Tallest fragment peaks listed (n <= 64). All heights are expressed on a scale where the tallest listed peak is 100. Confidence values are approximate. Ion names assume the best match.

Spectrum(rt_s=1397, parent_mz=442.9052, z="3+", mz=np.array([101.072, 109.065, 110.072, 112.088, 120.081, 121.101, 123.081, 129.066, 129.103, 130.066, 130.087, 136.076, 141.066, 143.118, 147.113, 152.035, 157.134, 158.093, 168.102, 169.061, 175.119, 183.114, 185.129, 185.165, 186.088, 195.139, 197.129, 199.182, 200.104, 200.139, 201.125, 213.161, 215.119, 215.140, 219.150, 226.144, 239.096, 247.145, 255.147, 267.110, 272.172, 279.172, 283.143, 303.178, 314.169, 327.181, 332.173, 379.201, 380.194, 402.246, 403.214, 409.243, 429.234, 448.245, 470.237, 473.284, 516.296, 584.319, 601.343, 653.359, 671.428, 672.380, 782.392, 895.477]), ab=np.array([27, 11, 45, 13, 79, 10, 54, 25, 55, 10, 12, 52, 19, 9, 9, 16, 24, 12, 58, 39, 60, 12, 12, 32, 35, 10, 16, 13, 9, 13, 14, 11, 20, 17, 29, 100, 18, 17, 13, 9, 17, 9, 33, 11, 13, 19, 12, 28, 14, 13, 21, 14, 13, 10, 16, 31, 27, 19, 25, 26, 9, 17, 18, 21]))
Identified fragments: 175.119 y1 +R, 272.172 y2 +P, 403.214 y3 +M, 516.296 y4 +I, 653.359 y5 +H, 327.181 y5 2+, 782.392 y6 +E, 895.477 y7 +I, 448.245 y7 2+, 186.088 b2 +GQ, 255.147 y2-NH3, 169.061 b2-NH3, 158.093 a2, 380.194 internal IEH, 101.072 immonium Q, 110.072 immonium H, 112.088 immonium R-NH3, 120.081 immonium F
Peptide matches:
1. GQFVIEHIMPR (99%)
Formula: C60H95N17O15S; Calculated mass: 1325.6914 Da; Precursor error: +1.8 ppm; Intensity explained: 34%; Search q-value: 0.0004; Species: Nitrospira moscoviensis; Order not shown by the fragments: G1-Q2, F3-V4

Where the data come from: This sample is of Nitrospira moscoviensis origin. Experimental condition: strain: M-1; genome: NZ_CP011801.1; material: cells; medium: NOB mineral salts medium with nitrite; setting: membrane bioreactor, steady state; extract: membrane protein fraction (DDM solubilised). The peptides result from digestion with trypsin. The instrument was Q Exactive.